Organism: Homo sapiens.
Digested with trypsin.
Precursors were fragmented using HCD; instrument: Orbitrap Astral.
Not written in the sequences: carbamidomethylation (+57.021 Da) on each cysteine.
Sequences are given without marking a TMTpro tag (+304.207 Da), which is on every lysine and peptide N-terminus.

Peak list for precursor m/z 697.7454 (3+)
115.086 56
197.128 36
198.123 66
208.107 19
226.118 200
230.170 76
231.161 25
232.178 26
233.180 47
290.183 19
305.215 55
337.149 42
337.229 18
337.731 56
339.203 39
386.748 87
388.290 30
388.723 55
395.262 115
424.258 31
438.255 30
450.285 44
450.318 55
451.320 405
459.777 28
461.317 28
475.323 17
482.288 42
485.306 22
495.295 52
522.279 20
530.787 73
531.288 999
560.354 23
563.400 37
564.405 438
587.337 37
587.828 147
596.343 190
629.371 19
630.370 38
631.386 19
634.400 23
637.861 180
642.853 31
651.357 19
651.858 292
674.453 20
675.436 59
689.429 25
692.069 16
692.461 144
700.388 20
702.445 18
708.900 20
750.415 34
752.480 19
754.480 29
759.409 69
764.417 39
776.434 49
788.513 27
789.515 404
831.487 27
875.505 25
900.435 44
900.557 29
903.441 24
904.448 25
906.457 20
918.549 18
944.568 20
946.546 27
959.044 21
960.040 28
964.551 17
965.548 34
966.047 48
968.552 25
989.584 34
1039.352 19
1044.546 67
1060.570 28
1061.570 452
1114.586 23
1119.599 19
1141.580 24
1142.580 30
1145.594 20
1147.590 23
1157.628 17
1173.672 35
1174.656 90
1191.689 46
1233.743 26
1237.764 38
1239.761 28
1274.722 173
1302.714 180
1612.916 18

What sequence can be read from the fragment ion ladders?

The 3+ precursor at m/z 697.7454 corresponds to a neutral mass of 2090.214 Da.

Reading the y ions from the C-terminus, with water plus a proton (19.018) as the start:
y1 451.320: +432.302 = K(+304.21)
y2 564.405: +113.085 = L/I
y3 692.461: +128.056 = Q
y4 789.515: +97.054 = P
End of the y ladder to MH+: 1301.71 = a stretch that the mass alone does not identify

Start at 1.007 (a proton) and follow the b series from the N-terminus:
b1 461.317: +460.310 = R with the terminal +304.21
b3 776.434: +315.117 = a gap that could be E + W
b4 875.505: +99.071 = V
b5 946.546: +71.041 = A
b6 1061.570: +115.024 = D
b7 1174.656: +113.086 = L/I
b8 1302.714: +128.058 = Q

Sequence with mass gaps: R[315.117 Da]VADLQPQLK. I and L are not distinguished.

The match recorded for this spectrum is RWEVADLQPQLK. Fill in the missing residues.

315.117 = WE (calculated 315.122)
Total: 2090.213 Da calculated, 2090.214 Da from the precursor.

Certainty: secure
Peak labels: 531.288 (b6++); 1061.570 (b6); 564.405 (y2); 451.320 (y1); 789.515 (y4); 651.858 (b8++); 226.118 (QP internal); 1302.714 (b8); 1274.722 (a8); 587.828 (b7++); 692.461 (y3); 395.262 (y4++); 1174.656 (b7); 386.748 (y4-NH3++); 759.409 (b3-NH3); 1044.546 (b6-NH3); 198.123 (QP-CO internal); 675.436 (y3-NH3); 305.215 (cleaved tag); 388.723 (b3++); 776.434 (b3); 339.203 (LQP internal); 764.417 (b10++); 630.370 (b2-NH3); 642.853 (b8-H2O++); 438.255 (b4++); 461.317 (b1); 946.546 (b5); 231.161 (b1++); 875.505 (b4); 674.453 (y3-H2O); 700.388 (b9++); 522.279 (b6-H2O++); 918.549 (a5); 1612.916 (y11-H2O); 1157.628 (b7-NH3); 692.069 (parent-NH3+++)